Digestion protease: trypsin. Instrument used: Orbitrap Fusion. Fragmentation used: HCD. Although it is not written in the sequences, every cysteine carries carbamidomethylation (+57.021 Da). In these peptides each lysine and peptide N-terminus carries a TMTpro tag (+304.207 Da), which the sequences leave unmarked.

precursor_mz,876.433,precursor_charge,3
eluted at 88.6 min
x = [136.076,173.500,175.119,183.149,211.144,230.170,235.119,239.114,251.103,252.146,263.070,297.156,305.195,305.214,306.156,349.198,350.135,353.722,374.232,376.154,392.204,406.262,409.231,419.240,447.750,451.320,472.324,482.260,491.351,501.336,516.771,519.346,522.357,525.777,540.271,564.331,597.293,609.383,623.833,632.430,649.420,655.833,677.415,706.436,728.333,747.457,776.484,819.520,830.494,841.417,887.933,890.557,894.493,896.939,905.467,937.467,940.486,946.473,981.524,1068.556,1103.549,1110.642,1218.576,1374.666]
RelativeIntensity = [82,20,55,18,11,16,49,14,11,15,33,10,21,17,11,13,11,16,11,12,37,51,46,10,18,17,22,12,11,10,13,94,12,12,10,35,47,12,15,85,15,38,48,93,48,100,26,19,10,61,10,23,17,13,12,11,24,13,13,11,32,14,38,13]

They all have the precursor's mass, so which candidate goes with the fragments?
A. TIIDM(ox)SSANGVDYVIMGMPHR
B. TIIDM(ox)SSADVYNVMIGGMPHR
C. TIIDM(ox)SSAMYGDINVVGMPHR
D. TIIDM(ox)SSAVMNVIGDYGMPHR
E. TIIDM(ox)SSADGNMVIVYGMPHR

A. Count of matched b and y ions: 17 for A, 11 for B, 11 for C, 11 for D and 11 for E.

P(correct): 99%
Marked peaks:
136.076  imm(Y)
175.119  y_1
235.119  internal PH
263.070  internal DM(ox)
305.214  cleaved tag
376.154  internal IDM(ox)
392.204  y_3-NH3
406.262  b_1
409.231  y_3
491.351  a_2
501.336  b_2-H2O
519.346  b_2
540.271  y_4
597.293  y_5
632.430  b_3
728.333  y_6
747.457  b_4
830.494  b_5-CH4SO
841.417  y_7
894.493  b_5
940.486  y_8
981.524  b_6
1068.556  b_7
1103.549  y_9
1218.576  y_10
1374.666  y_12